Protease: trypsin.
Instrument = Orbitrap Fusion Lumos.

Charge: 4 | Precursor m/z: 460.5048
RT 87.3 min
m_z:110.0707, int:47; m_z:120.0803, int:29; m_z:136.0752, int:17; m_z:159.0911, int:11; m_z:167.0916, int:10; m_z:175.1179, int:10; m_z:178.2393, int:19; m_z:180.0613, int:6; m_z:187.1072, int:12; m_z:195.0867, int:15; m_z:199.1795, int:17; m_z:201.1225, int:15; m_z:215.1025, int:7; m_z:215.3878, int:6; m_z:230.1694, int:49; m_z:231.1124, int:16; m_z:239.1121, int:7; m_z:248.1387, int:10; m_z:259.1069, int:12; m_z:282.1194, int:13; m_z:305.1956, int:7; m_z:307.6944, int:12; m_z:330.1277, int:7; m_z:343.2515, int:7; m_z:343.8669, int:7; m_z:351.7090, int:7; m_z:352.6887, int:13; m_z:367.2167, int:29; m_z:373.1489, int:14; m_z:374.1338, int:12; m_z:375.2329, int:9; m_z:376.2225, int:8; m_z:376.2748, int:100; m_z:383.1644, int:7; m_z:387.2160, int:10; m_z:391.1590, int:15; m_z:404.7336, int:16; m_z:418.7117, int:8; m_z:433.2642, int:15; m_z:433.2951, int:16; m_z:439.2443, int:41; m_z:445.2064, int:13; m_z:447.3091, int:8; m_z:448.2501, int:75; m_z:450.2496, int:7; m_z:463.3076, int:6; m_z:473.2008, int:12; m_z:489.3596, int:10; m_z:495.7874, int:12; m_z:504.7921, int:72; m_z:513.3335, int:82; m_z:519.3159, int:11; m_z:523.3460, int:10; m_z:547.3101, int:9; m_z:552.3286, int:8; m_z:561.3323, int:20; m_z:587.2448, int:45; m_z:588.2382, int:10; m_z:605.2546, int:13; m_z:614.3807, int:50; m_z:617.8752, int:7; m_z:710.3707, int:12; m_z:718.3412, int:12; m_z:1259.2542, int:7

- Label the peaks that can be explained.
  376.27 → y1
513.33 → y2
614.38 → y3
307.69 → y3++
376.22 → y4++
404.73 → y5++
448.25 → y6++
504.79 → y7++
561.33 → y8++
617.88 → y9++
391.16 → b3
605.25 → b5
718.34 → b6
367.22 → y4-H2O++
439.24 → y6-H2O++
495.79 → y7-H2O++
552.33 → y8-H2O++
259.11 → b2-NH3
373.15 → b3-H2O
374.13 → b3-NH3
473.20 → b4-NH3
587.24 → b5-H2O
248.14 → a2
167.09 → internal GH-CO
187.11 → internal DV-CO
195.09 → internal GH
201.12 → internal IS
215.10 → internal DV
239.11 → internal HT
282.12 → internal SGH
330.13 → internal DVD
383.16 → internal SGHT
110.07 → imm(H)
120.08 → imm(F)
230.17 → tag ion

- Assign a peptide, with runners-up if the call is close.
  - QFDVDILISGHTHK(tmt): 99%

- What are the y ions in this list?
  y1, y2, y3, y4, y5, y6, y7, y8 and y9.